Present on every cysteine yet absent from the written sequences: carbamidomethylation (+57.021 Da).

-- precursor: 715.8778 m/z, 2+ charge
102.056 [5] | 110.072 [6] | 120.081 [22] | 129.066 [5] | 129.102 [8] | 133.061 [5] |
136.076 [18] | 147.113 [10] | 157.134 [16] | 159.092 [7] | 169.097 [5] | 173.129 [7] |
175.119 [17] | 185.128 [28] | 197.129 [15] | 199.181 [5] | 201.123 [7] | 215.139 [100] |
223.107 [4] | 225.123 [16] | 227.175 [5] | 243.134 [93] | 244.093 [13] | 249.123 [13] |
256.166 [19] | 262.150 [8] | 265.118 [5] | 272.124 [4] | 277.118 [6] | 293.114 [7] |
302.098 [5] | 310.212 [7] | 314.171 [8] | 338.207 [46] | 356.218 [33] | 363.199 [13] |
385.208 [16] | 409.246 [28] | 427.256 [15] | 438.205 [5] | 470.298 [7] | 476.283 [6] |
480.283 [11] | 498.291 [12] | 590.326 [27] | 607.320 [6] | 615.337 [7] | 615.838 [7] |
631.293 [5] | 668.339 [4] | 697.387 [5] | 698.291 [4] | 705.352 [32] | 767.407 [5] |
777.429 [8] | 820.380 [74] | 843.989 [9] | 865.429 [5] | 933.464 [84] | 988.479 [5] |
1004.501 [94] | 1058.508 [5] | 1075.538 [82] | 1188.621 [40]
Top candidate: EILAALDDNLTSR
Conf.: 0.99
Also possible: none
Molecular formula: C60H103N17O23
Theoretical neutral mass: 1429.7413 Da
Precursor mass error: -0.2 ppm
Intensity explained: 77%
Bond coverage: 11 of 12
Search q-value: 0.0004
Source protein: EF-hand domain-containing protein (PSYICH_LOCUS7317, A0A9P0CXV4)
Protein positions: 110-122
Organism: Psylliodes chrysocephalus
Measured neutral mass: 1429.741 Da
Peak assignments: a1 (102.056), int. LA-CO (157.134), y1 (175.119), int. LA (185.128), int. IL-CO (199.181), a2 (215.139), b2-H2O (225.123), int. IL (227.175), b2 (243.134), int. LAA (256.166), y2 (262.150), b3-H2O (338.207), b3 (356.218), y3 (363.199), b4-H2O (409.246), b4 (427.256), a5 (470.298), y4 (476.283), b5-H2O (480.283), b5 (498.291), y5 (590.326), y6 (705.352), y7 (820.380), y8 (933.464), y9 (1004.501), y10-NH3 (1058.508), y10 (1075.538), y11 (1188.621)

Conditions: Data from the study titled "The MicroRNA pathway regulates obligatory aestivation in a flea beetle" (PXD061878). Source species: Psylliodes chrysocephalus. Enzymatic digestion was performed using trypsin. Measured on Q Exactive (HCD).